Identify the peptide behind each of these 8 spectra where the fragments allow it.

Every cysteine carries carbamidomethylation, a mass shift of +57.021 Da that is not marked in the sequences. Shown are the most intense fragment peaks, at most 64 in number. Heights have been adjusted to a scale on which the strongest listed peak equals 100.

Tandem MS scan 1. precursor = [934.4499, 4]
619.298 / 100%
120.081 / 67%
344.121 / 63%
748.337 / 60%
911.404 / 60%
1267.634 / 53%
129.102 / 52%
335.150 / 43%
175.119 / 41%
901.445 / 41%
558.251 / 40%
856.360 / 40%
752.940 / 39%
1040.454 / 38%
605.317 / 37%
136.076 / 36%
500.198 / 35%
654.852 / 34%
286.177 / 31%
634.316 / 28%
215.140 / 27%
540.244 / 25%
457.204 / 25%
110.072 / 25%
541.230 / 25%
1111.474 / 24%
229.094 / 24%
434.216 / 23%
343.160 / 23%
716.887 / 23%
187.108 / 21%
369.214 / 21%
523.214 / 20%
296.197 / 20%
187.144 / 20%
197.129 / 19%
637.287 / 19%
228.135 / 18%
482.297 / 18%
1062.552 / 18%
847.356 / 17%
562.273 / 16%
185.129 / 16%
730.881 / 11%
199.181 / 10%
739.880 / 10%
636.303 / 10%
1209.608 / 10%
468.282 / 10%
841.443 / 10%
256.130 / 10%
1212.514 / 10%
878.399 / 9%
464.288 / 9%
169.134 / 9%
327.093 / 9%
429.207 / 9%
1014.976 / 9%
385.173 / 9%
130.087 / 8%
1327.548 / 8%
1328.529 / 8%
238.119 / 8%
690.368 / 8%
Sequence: AIKHPEADSLFVSTIAVGDAPGTEDTAEYEGQVCR as its M+1 isotope, 0.90
Monoisotopic mass: 3732.7577 Da; Observed mass: 3733.770 Da (M+1 peak)
Peaks accounted for: 619.298 = y5 | 120.081 = imm. F | 748.337 = y6 | 911.404 = y7 | 335.150 = y2 | 175.119 = y1 | 856.360 = y15^2 | 1040.454 = y8 | 605.317 = b11^2 | 136.076 = imm. Y | 500.198 = internal PEADS | 654.852 = b12^2 | 286.177 = internal TIA | 215.140 = internal TI | 110.072 = imm. H | 1111.474 = y9 | 434.216 = y3 | 343.160 = internal AVGD | 187.108 = internal VS | 296.197 = b3-NH3 | 187.144 = internal TI-CO | 197.129 = internal TI-H2O | 228.135 = internal QV | 1062.552 = b10 | 847.356 = y15-H2O^2 | 562.273 = y4 | 185.129 = b2 | 739.880 = b14-H2O^2 | 1209.608 = b11 | 256.130 = internal PGT | 1212.514 = y10 | 385.173 = internal PGTE | 1327.548 = y11 | 238.119 = internal PGT-H2O

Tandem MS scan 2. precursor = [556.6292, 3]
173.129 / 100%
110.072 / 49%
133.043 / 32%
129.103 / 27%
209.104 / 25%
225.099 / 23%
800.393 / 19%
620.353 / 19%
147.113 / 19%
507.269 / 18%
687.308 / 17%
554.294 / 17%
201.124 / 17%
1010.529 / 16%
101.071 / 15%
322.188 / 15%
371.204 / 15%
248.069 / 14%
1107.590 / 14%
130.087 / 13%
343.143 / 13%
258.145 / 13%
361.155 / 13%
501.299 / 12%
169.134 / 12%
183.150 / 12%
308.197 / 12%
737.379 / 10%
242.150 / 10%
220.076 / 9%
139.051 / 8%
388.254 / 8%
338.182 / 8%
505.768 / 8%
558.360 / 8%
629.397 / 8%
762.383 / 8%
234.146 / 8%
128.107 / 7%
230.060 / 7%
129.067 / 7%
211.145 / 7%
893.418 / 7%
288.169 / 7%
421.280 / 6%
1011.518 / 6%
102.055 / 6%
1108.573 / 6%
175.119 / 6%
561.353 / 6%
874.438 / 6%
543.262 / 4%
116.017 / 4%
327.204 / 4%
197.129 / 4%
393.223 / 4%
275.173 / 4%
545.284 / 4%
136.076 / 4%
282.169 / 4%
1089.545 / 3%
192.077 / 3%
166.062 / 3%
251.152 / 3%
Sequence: AHIANLCEQAGLLQK as its M+2 isotope, 0.95
Monoisotopic mass: 1664.8668 Da; Observed mass: 1666.866 Da (M+2 peak)
Peaks accounted for: 110.072 = imm. H | 133.043 = imm. C(cam) | 129.103 = y1-H2O | 209.104 = b2 | 620.353 = b6 | 147.113 = y1 | 507.269 = b5 | 101.071 = imm. Q | 322.188 = b3 | 130.087 = y1-NH3 | 258.145 = y2-NH3 | 242.150 = internal AGL | 388.254 = y3 | 558.360 = y5 | 629.397 = y6 | 762.383 = b7-H2O | 102.055 = imm. E | 393.223 = b4 | 275.173 = y2

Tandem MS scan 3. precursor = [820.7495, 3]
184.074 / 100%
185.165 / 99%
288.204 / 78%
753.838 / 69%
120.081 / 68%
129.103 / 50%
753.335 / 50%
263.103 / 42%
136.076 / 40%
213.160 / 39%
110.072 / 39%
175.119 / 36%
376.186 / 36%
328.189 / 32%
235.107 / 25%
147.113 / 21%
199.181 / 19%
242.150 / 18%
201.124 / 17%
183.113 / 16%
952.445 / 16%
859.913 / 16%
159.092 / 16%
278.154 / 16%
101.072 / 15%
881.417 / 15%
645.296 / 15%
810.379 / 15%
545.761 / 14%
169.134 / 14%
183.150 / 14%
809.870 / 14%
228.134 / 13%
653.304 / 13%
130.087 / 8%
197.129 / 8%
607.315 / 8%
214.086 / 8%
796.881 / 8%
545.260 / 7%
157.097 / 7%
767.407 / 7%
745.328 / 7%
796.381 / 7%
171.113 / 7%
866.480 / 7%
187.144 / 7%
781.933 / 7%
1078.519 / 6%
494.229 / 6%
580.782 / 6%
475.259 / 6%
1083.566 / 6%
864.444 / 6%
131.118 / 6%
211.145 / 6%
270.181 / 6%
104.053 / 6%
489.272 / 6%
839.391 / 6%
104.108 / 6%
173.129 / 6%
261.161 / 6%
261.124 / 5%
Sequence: LVDFIIQFM[Oxidation]EEVDKEISEMK as its M+1 isotope, 0.80
Observed mass: 2459.227 Da (M+1 peak)
Peaks accounted for: 185.165 = a2 | 120.081 = imm. F | 129.103 = y1-H2O | 213.160 = b2 | 376.186 = internal DFI | 328.189 = b3 | 147.113 = y1 | 278.154 = y2 | 101.072 = imm. Q | 130.087 = y1-NH3 | 607.315 = y5 | 494.229 = y4 | 475.259 = b4 | 864.444 = y7 | 104.053 = imm. M | 489.272 = internal DFII | 261.124 = y2-NH3

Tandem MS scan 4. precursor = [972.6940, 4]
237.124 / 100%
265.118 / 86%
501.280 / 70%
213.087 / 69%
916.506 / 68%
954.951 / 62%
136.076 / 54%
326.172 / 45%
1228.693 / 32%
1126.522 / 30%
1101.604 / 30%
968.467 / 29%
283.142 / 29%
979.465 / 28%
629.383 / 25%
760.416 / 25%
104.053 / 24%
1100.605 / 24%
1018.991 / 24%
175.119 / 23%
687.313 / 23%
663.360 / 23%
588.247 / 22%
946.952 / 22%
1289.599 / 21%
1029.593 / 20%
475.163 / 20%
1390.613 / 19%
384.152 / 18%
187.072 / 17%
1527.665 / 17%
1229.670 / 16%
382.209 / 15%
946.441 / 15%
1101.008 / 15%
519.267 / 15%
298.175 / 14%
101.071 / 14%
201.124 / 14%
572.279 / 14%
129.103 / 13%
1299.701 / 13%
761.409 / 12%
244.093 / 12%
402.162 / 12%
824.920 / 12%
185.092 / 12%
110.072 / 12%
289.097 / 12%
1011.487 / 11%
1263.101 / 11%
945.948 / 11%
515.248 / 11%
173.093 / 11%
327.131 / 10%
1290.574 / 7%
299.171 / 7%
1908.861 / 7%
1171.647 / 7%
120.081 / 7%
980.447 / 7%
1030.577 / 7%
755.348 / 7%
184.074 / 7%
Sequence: DAGCALVGGETAEMPDLYTGDDYDAAGAAIGVMKPTQR as its M+1 isotope, 0.99
Monoisotopic mass: 3885.7496 Da; Observed mass: 3886.747 Da (M+1 peak)
Peaks accounted for: 501.280 = y4 | 916.506 = y8 | 136.076 = imm. Y | 326.172 = internal PDL | 1228.693 = y12 | 968.467 = y19^2 | 629.383 = y5 | 760.416 = y6 | 104.053 = imm. M | 1018.991 = y20^2 | 175.119 = y1 | 687.313 = b7 | 588.247 = b6 | 1029.593 = y9 | 475.163 = b5 | 187.072 = b2 | 101.071 = imm. Q | 244.093 = b3 | 824.920 = y16^2 | 289.097 = internal AGC | 1263.101 = y24^2

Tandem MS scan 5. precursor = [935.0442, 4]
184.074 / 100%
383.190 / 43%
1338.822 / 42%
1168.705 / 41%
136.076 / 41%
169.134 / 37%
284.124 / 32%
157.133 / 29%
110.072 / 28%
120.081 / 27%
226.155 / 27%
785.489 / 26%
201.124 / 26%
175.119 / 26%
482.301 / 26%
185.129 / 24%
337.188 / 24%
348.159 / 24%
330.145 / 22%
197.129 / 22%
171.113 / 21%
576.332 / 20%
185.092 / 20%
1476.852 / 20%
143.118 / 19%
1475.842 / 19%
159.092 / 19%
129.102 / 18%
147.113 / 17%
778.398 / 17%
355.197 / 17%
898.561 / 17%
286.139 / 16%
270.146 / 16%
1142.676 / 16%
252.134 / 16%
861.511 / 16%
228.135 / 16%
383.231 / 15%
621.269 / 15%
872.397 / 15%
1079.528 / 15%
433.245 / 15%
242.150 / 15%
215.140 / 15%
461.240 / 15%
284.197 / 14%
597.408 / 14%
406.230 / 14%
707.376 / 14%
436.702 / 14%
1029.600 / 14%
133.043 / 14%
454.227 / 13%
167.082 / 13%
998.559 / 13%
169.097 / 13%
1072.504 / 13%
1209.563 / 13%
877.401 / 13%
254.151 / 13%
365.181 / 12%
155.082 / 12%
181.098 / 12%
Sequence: ALPSYLCPATLVIPTVLHSLIHPVLMLSTPLVLR as its M+2 isotope, 0.90
Monoisotopic mass: 3734.1395 Da; Observed mass: 3736.148 Da (M+2 peak)
Peaks accounted for: 1338.822 = y12 | 1168.705 = y21^2 | 136.076 = imm. Y | 157.133 = a2 | 110.072 = imm. H | 785.489 = y7 | 175.119 = y1 | 482.301 = internal PATLV | 185.129 = b2 | 1475.842 = b27^2 | 898.561 = y8 | 286.139 = internal STP | 270.146 = internal PAT | 252.134 = internal PAT-H2O | 383.231 = internal PATL | 621.269 = internal PSYLC | 461.240 = internal LPSY | 597.408 = y5 | 1029.600 = y9 | 133.043 = imm. C(cam)

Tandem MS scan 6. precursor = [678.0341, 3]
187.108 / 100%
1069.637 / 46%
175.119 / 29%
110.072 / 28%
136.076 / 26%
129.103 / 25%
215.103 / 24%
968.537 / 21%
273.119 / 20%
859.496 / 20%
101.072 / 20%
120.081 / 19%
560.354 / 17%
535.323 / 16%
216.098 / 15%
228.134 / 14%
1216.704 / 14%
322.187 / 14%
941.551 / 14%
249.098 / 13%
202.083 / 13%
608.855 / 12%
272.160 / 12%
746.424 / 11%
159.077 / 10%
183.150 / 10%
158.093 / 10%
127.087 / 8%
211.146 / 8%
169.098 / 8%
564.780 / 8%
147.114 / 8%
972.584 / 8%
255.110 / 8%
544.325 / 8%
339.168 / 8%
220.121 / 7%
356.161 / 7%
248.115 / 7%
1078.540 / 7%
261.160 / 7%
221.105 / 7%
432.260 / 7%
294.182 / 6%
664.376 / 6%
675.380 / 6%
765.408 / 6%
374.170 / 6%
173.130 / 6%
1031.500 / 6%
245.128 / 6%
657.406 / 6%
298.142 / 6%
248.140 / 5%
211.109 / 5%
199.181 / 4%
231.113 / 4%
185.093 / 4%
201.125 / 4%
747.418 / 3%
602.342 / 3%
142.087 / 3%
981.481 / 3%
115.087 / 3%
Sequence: DVTGSQVQFPIIADKERK as its M+1 isotope, 0.95
Monoisotopic mass: 2030.0797 Da; Observed mass: 2031.080 Da (M+1 peak)
Peaks accounted for: 187.108 = a2 | 1069.637 = y9 | 129.103 = y1-H2O | 215.103 = b2 | 273.119 = internal GSQ | 859.496 = y7 | 101.072 = imm. Q | 120.081 = imm. F | 560.354 = y4 | 535.323 = y9^2 | 216.098 = internal SQ | 228.134 = internal QV | 1216.704 = y10 | 608.855 = y10^2 | 746.424 = y6 | 159.077 = internal TG | 183.150 = internal PI-CO | 211.146 = internal PI | 147.114 = y1 | 972.584 = y8 | 255.110 = internal GSQ-H2O | 432.260 = y3 | 664.376 = y11-NH3^2 | 675.380 = y5 | 374.170 = internal TGSQ | 173.130 = internal VT-CO | 245.128 = internal FP | 298.142 = b3-H2O | 201.125 = internal VT

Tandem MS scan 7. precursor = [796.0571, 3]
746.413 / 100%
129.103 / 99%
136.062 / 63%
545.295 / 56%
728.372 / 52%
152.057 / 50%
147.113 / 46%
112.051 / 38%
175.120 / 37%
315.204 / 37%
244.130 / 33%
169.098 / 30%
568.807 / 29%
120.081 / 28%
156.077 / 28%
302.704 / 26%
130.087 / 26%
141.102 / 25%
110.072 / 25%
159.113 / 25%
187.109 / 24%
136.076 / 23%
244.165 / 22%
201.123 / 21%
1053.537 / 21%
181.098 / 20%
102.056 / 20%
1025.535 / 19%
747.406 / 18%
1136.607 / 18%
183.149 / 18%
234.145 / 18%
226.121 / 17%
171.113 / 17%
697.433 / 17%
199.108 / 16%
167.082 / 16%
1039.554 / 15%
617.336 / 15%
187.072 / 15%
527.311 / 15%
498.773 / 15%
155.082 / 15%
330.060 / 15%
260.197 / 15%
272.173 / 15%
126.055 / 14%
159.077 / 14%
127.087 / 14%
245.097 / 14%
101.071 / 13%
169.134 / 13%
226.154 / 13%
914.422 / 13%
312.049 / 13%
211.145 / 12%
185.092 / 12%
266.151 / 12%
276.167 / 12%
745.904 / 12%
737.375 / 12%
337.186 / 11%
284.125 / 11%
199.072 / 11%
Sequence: GSVSS[Phospho]SAREPLPPPTIPSGPASGR as its M+2 isotope, 0.35; GSVS[Phospho]SSAREPLPPPTIPSGPASGR as its M+2 isotope, 0.35; GSVSSS[Phospho]AREPLPPPTIPSGPASGR as its M+2 isotope, 0.15
These differ only in where the modification sits.
Observed mass: 2385.149 Da (M+2 peak)
Peaks accounted for under the best match: 728.372 = y8 | 175.120 = y1 | 244.130 = b3 | 568.807 = y12^2 | 1053.537 = b11-H3PO4 | 102.056 = imm. E | 1136.607 = y12 | 226.121 = b3-H2O | 1039.554 = y11 | 617.336 = y13^2

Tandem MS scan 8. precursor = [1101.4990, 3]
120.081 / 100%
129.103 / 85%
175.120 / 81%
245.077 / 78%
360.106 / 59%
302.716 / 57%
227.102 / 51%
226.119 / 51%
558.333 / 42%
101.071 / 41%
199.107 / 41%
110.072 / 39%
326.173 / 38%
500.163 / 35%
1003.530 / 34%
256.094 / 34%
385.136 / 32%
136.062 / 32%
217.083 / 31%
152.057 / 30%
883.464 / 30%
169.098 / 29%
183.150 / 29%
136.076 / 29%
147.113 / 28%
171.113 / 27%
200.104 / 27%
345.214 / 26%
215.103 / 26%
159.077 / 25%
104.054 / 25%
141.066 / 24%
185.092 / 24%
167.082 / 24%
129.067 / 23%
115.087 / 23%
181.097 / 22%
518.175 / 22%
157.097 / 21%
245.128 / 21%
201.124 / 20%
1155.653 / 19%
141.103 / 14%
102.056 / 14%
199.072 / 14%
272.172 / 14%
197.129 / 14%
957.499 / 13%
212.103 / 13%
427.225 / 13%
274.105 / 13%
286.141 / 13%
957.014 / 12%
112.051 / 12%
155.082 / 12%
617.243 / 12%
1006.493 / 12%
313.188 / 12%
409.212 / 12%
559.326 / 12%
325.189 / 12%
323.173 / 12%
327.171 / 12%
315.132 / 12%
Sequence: GTDEDVEMVDAQPEVTFTT[Phospho]PSKPTSPAKDK as its M+2 isotope, 0.50; GTDEDVEMVDAQPEVTFT[Phospho]TPSKPTSPAKDK as its M+2 isotope, 0.25; GTDEDVEMVDAQPEVT[Phospho]FTTPSKPTSPAKDK as its M+2 isotope, 0.10
These differ only in where the modification sits.
Observed mass: 3301.475 Da (M+2 peak)
Peaks accounted for under the best match: 120.081 = imm. F | 129.103 = y1-H2O | 360.106 = internal DED | 558.333 = y5 | 101.071 = imm. Q | 326.173 = internal PEV | 500.163 = b5-H2O | 256.094 = b3-H2O | 385.136 = b4-H2O | 147.113 = y1 | 159.077 = b2 | 104.054 = imm. M | 141.066 = b2-H2O | 518.175 = b5 | 1155.653 = y11 | 102.056 = imm. E | 274.105 = b3 | 286.141 = internal VDA | 957.014 = y18-H3PO4^2 | 617.243 = b6 | 313.188 = internal PSK | 315.132 = internal DAQ

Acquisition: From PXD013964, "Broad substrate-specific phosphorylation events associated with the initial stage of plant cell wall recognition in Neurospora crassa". The sample originates from Neurospora crassa. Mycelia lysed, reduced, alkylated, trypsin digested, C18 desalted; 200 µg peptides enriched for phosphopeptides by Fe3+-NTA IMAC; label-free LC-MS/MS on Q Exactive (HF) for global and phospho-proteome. Enzyme used for proteolysis: trypsin.